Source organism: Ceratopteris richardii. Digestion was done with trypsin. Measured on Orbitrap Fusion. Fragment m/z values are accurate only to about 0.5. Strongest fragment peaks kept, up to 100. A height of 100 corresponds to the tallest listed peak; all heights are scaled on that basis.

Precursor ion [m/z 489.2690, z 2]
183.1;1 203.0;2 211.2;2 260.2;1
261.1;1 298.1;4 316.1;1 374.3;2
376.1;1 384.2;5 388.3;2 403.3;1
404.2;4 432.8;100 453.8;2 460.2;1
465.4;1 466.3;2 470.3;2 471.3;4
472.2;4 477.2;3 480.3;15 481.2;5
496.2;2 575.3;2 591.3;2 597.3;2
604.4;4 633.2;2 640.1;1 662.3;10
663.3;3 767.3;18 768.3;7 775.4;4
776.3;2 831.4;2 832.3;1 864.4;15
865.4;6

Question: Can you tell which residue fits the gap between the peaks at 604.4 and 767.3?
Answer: Observed 162.9, residue mass 163.1, matched to tyrosine (Y).

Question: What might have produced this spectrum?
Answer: IPYDTQIK [0.99]

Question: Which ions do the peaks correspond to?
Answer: b2+ at 211.2; y6++ at 384.2; y7++ at 432.8; precursor-H2O++ at 480.3; y5+ at 604.4; y6+ at 767.3; y6+ isotope at 768.3; y7+ at 864.4; y7+ isotope at 865.4

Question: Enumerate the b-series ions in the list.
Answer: b2.

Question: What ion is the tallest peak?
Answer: m/z 432.8, ion y7++, the last 7 residues (PYDTQIK), charge 2+.